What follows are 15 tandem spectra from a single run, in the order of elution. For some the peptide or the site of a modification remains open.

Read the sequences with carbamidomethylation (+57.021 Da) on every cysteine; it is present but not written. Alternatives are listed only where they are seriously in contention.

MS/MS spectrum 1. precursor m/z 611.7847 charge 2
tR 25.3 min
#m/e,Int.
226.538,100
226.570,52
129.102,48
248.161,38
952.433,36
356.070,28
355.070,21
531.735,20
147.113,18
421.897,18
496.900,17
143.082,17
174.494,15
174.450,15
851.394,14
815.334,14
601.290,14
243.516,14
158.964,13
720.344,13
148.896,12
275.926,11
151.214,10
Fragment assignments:
y1 +K 147.11
y2 +T 248.16
y6 720.34
y8 +TM 952.43
b2 +AA 143.08
y1-H2O 129.10
Matches: {"AAQTMDELDTK": "99%"}
Intensity explained: 30%

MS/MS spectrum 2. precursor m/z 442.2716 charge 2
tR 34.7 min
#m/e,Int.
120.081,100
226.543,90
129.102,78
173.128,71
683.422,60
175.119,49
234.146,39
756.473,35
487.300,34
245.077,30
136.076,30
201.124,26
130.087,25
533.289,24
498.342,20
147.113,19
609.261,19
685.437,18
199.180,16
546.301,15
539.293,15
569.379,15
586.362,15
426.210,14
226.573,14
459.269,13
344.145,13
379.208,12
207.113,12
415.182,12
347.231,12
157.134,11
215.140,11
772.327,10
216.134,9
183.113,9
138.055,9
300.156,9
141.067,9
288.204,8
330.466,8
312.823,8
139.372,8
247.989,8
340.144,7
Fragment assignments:
y1 +R 175.12
y2 +L 288.20
y4 +PL 498.34
y5 +A 569.38
y6 +N 683.42
b2 +TV 201.12
b2-H2O 183.11
a2 173.13
Matches: {"TVNAPLLR": "99%"}
Intensity explained: 24% | From protein: Transketolase-like pyrimidine-binding domain-containing protein (FOMPIDRAFT_1029469, S8EC30)

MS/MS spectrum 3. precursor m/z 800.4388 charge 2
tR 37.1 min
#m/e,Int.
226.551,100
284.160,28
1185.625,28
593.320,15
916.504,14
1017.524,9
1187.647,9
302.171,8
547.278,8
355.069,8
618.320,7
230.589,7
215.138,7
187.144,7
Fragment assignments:
y5 547.28
y6 +A 618.32
y10 1017.52
y12 +PA 1185.63
y12^2 593.32
b2 +IT 215.14
b3 +S 302.17
b3-H2O 284.16
a2 187.14
Matches: {"ITSLPATAQVASQQGK": "90%"}
Intensity explained: 46% | From protein: FAD/NAD-binding domain-containing protein (FOMPIDRAFT_97467, S8F070)

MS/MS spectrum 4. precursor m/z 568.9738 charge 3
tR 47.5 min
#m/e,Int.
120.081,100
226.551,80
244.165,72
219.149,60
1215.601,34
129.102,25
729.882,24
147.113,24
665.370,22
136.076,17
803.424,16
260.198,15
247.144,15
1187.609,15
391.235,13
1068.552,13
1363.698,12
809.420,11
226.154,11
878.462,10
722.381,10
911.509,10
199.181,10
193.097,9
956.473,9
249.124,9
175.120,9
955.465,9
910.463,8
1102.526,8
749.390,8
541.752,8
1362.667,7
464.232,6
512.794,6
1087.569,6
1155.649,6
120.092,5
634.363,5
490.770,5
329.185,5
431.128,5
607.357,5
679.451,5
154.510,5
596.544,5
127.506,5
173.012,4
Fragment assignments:
y1 +K 147.11
y2 +P 244.17
y3 +F 391.24
y12^2 665.37
y14^2 +FE 803.42
b2 +VF 247.14
y1-H2O 129.10
y2-H2O 226.15
a2 219.15
imm F 120.08
Matches: {"VFEGNRPSNSIIFPK": "90%"}
Intensity explained: 46%

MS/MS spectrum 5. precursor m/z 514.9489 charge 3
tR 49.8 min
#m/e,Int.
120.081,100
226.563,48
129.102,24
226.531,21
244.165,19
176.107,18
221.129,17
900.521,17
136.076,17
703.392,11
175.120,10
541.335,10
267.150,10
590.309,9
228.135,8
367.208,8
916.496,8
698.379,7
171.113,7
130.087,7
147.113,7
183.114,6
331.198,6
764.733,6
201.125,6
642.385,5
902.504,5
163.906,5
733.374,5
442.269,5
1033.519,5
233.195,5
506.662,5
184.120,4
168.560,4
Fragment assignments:
y1 +K 147.11
y2 +P 244.17
y3 +S 331.20
y5 +PL 541.34
y8 +PVY 900.52
y13^2 698.38
y1-H2O 129.10
y1-NH3 130.09
a2 221.13
int. SL-H2O 183.11
int. SL 201.13
imm F 120.08
imm Y 136.08
Matches: {"FTGSLHPVYPLSPK": "90%"}
Intensity explained: 53% | From protein: Methionine aminopeptidase (FOMPIDRAFT_1026862, S8ESV3)

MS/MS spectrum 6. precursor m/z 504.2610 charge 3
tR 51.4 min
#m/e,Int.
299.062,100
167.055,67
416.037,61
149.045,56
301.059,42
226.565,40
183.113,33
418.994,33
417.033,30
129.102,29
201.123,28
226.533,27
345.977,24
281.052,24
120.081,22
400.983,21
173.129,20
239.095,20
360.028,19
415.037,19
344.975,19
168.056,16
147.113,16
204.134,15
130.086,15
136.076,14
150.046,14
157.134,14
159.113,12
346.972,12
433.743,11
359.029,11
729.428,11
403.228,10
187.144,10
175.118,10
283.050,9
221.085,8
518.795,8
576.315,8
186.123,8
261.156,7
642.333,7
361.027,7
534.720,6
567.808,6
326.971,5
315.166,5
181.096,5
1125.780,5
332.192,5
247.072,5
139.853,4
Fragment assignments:
y1 +K 147.11
y2 +G 204.13
y3 +Q 332.19
y4 +A 403.23
y7 +NLV 729.43
y8^2 +H 433.74
y10^2 +GL 518.80
y11^2 +D 576.32
y1-H2O 129.10
y1-NH3 130.09
y2-H2O 186.12
y3-NH3 315.17
y11-NH3^2 567.81
a2 201.12
Matches: {"EVMDGLHNLVAQGK": "90%"}
Intensity explained: 17% | From protein: NADP-dependent oxidoreductase domain-containing protein (FOMPIDRAFT_1023018, S8EAD7)

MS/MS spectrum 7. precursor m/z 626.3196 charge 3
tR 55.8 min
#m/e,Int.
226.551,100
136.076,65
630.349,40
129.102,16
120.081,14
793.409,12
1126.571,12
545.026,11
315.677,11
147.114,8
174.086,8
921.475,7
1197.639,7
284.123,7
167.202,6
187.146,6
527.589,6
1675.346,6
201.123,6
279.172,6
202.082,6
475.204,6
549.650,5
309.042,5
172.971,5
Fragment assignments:
y1 +K 147.11
y6 630.35
y6^2 315.68
y7 +Y 793.41
y10 +GLY 1126.57
y11 +A 1197.64
b2 +NS 202.08
b9 921.48
y1-H2O 129.10
a2 174.09
int. SL 201.12
int. PAD 284.12
imm Y 136.08
Matches: {"NSEVIHAGLYYPADSLK": "90%"}
Intensity explained: 54% | From protein: L-2-hydroxyglutarate dehydrogenase, mitochondrial (FOMPIDRAFT_128789, S8FN86)

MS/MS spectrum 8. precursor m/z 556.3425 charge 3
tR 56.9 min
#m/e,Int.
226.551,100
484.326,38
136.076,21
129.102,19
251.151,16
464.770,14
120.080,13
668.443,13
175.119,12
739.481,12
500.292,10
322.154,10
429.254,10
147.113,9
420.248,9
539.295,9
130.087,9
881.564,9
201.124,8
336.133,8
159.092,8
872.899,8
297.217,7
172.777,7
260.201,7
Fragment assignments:
y1 +R 175.12
y4 +PLV 484.33
y6 +AL 668.44
y7 +A 739.48
y9 +AA 881.56
b2 +LH 251.15
b8^2 429.25
b9^2 +A 464.77
b10^2 +A 500.29
b8-H2O^2 420.25
Matches: {"LHVVHLSAAAALPLVR": "90%"}
Intensity explained: 37% | From protein: allantoinase (FOMPIDRAFT_1044069, S8EWD5)

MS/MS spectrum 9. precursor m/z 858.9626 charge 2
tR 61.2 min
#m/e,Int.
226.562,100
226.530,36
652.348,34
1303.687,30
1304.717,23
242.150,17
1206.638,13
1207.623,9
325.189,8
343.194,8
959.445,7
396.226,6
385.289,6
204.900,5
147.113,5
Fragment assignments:
y1 +K 147.11
y12 1206.64
y13 +P 1303.69
y13^2 652.35
b2 +LQ 242.15
b3 +T 343.19
b3-H2O 325.19
b4-H2O 396.23
Matches: {"LQTAPPGSYTGALDVVK": "90%"}
Intensity explained: 39% | From protein: Mitochondrial carrier (FOMPIDRAFT_1022073, S8EFP6)

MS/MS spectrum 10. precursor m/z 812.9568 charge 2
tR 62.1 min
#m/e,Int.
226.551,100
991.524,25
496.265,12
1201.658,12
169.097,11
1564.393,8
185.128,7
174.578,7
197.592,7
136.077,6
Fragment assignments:
y10 991.52
y10^2 496.27
y12 +PL 1201.66
b2 +AL 185.13
Matches: {"ALAPAPLPGTTFAAQAK": "60%"}

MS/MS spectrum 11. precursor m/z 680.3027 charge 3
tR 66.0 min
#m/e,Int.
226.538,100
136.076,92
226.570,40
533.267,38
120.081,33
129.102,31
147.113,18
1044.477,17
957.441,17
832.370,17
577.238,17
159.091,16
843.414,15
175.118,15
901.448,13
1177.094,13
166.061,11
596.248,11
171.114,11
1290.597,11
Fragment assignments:
y1 +R 175.12
y5 533.27
y7 +YF 843.41
y8 +N 957.44
y9 +S 1044.48
b4 577.24
b7 +PTG 832.37
imm F 120.08
imm Y 136.08
Matches: {"HYEFPTGYSNYFSAAER": "90%"}
Intensity explained: 49% | From protein: Actin protein Arp4p (FOMPIDRAFT_128928, S8FNM8)

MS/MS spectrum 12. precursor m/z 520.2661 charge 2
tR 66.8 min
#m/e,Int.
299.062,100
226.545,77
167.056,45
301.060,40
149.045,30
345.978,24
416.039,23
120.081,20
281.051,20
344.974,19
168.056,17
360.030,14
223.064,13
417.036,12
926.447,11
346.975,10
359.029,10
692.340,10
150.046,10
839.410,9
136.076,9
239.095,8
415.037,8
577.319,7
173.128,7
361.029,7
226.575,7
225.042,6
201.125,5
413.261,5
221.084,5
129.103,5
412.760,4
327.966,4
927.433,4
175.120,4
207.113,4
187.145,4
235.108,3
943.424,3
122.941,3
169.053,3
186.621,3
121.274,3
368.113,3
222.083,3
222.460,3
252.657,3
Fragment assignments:
y1 +R 175.12
y5 577.32
y6 +D 692.34
y7 +F 839.41
y8 +S 926.45
b2 +LS 201.13
a2 173.13
imm F 120.08
Matches: {"LSFDMSLAR": "90%"}
Intensity explained: 11%

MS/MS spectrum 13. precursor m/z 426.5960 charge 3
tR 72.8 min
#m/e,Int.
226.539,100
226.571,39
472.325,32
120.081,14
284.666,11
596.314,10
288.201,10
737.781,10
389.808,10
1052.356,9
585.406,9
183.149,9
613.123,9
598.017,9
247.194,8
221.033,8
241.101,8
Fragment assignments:
y2 +LR 288.20
y4 +AL 472.33
y5 +L 585.41
b5 596.31
imm F 120.08
Matches: {"TPHFIPLALLR": "90%"}
Intensity explained: 25% | From protein: EVE domain-containing protein (FOMPIDRAFT_1030230, S8E835)

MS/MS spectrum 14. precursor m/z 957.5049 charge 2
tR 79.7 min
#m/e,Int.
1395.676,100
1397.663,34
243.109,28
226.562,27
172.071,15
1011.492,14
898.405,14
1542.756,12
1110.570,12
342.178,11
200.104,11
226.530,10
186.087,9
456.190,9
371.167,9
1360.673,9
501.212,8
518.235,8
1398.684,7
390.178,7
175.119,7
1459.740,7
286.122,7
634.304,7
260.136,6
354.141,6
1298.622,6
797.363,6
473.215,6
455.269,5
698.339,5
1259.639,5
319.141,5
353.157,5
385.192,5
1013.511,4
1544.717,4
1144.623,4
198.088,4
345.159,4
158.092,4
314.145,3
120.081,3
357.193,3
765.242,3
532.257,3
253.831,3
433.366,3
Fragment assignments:
y11 1144.62
y12 +D 1259.64
y13 +T 1360.67
y14 +V 1459.74
b2 +NA 186.09
b3 +G 243.11
b4 +V 342.18
b5 +I 455.27
a2 158.09
Matches: {"NAGVIVTDSPAQIGAEMLK": "90%"}
Intensity explained: 17% | From protein: Succinate--CoA ligase [ADP-forming] subunit alpha, mitochondrial (FOMPIDRAFT_1028344, S8EL05)
Looks chimeric with: GNAQFPGMVITYAQMER/2 at m/z 956.96, with b2 172.07, y1 175.12, b4 371.17, b5 518.24, y6 797.36, y7 898.41, y8 1011.49, y9 1110.57, y11 1298.62, y12 1395.68, y13 1542.76

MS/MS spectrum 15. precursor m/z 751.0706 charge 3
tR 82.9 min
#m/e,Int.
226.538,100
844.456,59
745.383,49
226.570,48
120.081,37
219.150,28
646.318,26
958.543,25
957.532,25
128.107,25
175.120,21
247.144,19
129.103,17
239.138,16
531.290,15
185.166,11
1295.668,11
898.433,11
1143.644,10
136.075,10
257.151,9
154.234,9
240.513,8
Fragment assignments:
y1 +R 175.12
y4 +NIE 531.29
y5 +D 646.32
y6 +V 745.38
y7 +V 844.46
y8 +I 957.53
y10 +SV 1143.64
b2 +VF 247.14
b8 898.43
a2 219.15
imm F 120.08
imm Y 136.08
y8 M+1 958.54
Matches: {"VFADSYKSPLSVIVVDNIER": "90%"}
Intensity explained: 57%

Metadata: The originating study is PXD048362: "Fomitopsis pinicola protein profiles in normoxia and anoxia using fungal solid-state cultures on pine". Source organism: Fomitopsis pinicola. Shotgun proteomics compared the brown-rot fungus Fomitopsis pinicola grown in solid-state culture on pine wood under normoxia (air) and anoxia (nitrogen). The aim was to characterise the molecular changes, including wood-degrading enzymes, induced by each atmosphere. The digestion used trypsin. The experiment used Orbitrap Exploris 480 as its mass spectrometer.